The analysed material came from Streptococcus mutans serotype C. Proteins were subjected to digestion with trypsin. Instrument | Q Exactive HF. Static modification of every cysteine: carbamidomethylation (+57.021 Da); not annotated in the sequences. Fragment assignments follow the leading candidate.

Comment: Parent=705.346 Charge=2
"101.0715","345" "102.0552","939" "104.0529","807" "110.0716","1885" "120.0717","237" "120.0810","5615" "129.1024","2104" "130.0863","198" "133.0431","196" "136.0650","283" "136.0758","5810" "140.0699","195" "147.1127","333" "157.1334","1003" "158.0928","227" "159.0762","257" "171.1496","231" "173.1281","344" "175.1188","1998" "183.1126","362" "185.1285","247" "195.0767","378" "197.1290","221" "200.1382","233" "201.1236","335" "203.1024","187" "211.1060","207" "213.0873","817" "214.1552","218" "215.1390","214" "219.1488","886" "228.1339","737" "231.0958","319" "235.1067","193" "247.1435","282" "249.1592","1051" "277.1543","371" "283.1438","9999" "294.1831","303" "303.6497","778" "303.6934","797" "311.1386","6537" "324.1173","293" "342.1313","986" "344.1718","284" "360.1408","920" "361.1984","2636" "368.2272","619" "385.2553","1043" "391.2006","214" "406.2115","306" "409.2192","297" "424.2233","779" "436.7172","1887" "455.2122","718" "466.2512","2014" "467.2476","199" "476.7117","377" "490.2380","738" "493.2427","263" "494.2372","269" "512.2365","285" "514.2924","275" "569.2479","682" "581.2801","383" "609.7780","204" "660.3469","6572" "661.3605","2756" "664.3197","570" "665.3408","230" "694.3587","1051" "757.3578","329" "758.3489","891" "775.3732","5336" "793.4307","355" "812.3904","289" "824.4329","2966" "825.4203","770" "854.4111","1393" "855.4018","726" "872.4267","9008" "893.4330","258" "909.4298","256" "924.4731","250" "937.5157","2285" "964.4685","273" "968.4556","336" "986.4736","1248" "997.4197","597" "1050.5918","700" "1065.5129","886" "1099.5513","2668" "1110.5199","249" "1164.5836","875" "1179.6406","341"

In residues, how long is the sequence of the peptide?
Residue count: 11.

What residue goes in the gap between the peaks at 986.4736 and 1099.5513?
The spacing comes out at 113.0777. That corresponds to leucine or isoleucine (L/I), residue mass 113.0841.

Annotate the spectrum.
175.1188  y1 +R
361.1984  y2 +W
490.2380  y3 +E
660.3469  y5 +GL
775.3732  y6 +D
872.4267  y7 +P
436.7172  y7 2+
986.4736  y8 +N
1099.5513  y9 +I
311.1386  b2 +FY
424.2233  b3 +I
158.0928  y1-NH3
344.1718  y2-NH3
757.3578  y6-H2O
758.3489  y6-NH3
854.4111  y7-H2O
855.4018  y7-NH3
968.4556  y8-H2O
406.2115  b3-H2O
283.1438  a2
200.1382  internal IN-CO
213.0873  internal PD
228.1339  internal IN
249.1592  internal YI-CO
277.1543  internal YI
391.2006  internal YIN
512.2365  internal PDGLE
102.0552  immonium E
120.0810  immonium F
136.0758  immonium Y

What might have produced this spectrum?
FYINPDGLEWR
Reliability: 99%
Close rivals: none

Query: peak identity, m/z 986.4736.
m/z 986.4736 is due to y8, that is, the last 8 residues (NPDGLEWR), charge 1+.